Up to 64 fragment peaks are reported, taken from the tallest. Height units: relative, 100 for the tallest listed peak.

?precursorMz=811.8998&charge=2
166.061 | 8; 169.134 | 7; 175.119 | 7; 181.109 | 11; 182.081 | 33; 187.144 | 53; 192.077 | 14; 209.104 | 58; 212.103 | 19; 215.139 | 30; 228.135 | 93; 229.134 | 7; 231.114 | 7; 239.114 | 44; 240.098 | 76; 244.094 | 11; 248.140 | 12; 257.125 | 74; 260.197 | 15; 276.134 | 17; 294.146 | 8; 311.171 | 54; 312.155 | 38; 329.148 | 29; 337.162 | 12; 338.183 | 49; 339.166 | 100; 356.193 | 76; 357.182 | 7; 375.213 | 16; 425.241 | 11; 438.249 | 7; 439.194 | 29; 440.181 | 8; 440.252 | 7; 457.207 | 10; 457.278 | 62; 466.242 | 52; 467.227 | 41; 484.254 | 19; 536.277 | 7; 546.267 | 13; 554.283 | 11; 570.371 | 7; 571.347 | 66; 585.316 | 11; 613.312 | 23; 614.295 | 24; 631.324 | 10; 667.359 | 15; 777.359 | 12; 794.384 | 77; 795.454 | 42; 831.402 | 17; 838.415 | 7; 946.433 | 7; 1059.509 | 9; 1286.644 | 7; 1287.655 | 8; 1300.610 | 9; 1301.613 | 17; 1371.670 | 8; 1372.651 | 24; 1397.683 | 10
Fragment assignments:
546.267 y4
831.402 y7
946.433 y8
1059.509 y9
1286.644 y11
209.104 b2
337.162 b3
1397.683 y12-NH3
181.109 a2
1287.655 y11 iso1
Suggested sequence: AHQNLLDGVEHFDK
Certainty: very likely, 90%
Theoretical neutral mass: 1621.7849 Da | Precursor mass error: +0.1 ppm | Intensity explained: 9% | Bond coverage: 6 of 13 | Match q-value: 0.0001 | Source protein: Thymosin beta (733028, A0A8R2M5U8) | Position in protein: 157-170 | Order taken from the database: A1-H2, N4-L5, G8-E10, H11-K14

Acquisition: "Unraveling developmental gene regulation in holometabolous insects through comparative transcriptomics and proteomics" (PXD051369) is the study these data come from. The sample was sourced from Bombyx mori. Peptides were produced with trypsin as the protease. MS2 spectra: HCD, acquired on Orbitrap Exploris 480.